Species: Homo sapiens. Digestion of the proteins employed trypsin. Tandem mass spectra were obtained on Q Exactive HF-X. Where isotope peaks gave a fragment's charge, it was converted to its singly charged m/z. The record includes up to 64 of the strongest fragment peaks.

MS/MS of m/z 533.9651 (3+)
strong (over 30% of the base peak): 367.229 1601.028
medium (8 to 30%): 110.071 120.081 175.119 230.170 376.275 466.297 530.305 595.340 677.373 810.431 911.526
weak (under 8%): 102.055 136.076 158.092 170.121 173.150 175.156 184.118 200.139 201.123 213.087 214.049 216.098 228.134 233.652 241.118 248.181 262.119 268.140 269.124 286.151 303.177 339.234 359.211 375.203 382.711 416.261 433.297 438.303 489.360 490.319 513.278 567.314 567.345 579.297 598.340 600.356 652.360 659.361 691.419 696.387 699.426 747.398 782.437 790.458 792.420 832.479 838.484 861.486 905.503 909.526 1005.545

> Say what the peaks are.
175.119,y1+
303.177,y2+
416.261,y3+
530.305,y4+
677.373,y5+
790.458,y6+
1005.545,y8+
367.229,b1+
184.118,b1++
466.297,b2+
233.652,b2++
595.340,b3+
696.387,b4+
810.431,b5+
158.092,y1-NH3+
286.151,y2-NH3+
513.278,y4-NH3+
792.420,b5-H2O+
905.503,b6-H2O+
339.234,a1+
438.303,a2+
567.345,a3+
782.437,a5+
200.139,int(NL-CO)
216.098,int(TN)
228.134,int(NL)
262.119,int(FN)
375.203,int(NLF)
102.055,imm. E
110.071,imm. H
120.081,imm. F
230.170,cleaved tag

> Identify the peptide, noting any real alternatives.
1) [+229.1629]-HVETNLFNIQR - high